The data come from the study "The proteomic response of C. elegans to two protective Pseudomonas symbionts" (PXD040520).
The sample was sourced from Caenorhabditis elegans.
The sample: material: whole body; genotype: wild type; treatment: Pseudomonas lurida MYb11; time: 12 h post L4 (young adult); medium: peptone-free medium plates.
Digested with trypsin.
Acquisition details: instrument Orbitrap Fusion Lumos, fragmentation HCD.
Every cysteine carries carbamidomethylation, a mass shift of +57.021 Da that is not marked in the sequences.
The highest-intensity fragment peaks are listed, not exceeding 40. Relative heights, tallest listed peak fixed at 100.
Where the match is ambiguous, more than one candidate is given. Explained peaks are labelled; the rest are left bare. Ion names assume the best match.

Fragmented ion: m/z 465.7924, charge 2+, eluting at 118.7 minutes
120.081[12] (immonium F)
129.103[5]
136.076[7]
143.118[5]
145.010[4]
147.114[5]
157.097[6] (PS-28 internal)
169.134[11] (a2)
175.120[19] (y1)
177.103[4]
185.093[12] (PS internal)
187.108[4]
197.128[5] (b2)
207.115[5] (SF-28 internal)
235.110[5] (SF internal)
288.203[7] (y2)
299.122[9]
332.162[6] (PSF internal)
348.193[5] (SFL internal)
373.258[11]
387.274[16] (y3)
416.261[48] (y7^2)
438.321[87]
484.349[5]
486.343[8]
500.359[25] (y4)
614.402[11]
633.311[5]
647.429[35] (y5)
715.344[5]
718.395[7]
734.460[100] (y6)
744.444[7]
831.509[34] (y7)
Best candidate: VPSFLVIR 0.99
Molecular formula: C45H75N11O10; Monoisotopic mass: 929.5698 Da; Error: +0.4 ppm; Source protein: Piwi domain-containing protein (csr-1, H2KZD5); Residues whose order the peaks leave open: none